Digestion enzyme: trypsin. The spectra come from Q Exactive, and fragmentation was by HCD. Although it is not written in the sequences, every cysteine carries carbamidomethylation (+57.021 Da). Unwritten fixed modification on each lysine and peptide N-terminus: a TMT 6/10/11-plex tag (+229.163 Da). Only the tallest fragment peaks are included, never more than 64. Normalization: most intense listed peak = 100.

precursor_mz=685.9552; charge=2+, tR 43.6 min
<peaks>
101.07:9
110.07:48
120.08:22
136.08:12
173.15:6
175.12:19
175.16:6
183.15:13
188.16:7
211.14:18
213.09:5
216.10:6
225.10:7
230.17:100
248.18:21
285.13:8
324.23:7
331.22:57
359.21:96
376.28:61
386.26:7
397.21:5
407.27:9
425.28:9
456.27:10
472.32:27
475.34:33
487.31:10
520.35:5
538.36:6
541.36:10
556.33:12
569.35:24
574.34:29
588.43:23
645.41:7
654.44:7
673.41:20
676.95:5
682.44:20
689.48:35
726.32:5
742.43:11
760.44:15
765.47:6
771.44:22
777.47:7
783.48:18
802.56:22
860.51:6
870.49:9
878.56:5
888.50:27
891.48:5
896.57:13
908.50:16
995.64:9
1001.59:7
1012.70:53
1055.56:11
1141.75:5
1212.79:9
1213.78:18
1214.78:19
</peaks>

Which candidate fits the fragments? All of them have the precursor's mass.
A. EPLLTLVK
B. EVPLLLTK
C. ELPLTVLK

Result: A, EPLLTLVK. Matched fragment ions of the b and y series: 13 for A, 4 for B and 10 for C.

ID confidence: 0.99
Identified fragments: {"cleaved tag": 230.17, "b1": 359.21, "y1": 376.28, "a1": 331.22, "y7": 1012.70, "y4": 689.48, "y2": 475.34, "b3": 569.35, "y3": 588.43, "y5": 802.56, "b4": 682.44, "b5": 783.48, "internal-PL": 211.14, "internal-PL-CO": 183.15, "b6": 896.57, "a3": 541.36, "b2": 456.27, "b7": 995.64, "internal-PLLT": 425.28, "a4": 654.44, "internal-PLL": 324.23, "b5-H2O": 765.47, "internal-PLLTL": 538.36, "b6-H2O": 878.56, "precursor-H2O++": 676.95}